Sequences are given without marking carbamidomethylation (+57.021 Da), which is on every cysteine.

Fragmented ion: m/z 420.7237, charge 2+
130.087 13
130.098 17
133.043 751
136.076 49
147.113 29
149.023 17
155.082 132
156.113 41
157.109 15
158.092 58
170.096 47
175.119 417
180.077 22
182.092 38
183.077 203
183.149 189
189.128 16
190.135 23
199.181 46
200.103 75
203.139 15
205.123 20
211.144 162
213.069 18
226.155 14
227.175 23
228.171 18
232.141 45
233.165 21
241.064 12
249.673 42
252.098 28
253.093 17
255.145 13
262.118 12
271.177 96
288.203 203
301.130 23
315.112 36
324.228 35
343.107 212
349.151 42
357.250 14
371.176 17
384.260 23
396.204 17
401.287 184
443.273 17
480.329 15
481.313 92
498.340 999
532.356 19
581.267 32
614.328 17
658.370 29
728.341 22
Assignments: 498.340: y4, 133.043: imm C(cam), 175.119: y1, 343.107: b3, 288.203: y2, 183.077: b2, 183.149: int. PL-CO, 401.287: y3, 211.144: int. PL, 155.082: a2, 271.177: y2-NH3, 481.313: y4-NH3, 158.092: y1-NH3, 199.181: int. LI-CO, 249.673: y4++, 315.112: a3, 324.228: int. PLI, 658.370: y5, 384.260: y3-NH3, 227.175: int. LI, 371.176: int. CPL, 157.109: y1-H2O, 480.329: y4-H2O
Likeliest peptide: [-17.0265]-QACPLIR - 99%
PTMs: cyclisation to pyroglutamate on the N-terminus; Elemental formula: C36H61N11O10S; Monoisotopic mass: 839.4324 Da; Explained intensity: 83%; Residues whose order the peaks leave open: Q1-A2

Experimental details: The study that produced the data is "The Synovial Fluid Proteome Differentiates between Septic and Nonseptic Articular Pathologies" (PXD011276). The specimen is from Equus caballus. Conditions of this sample: material: synovial fluid; health: osteochondrosis; extract: ProteoMiner low-abundance protein enrichment, on-bead tryptic digest. Cleaved with trypsin. Acquired on Q Exactive.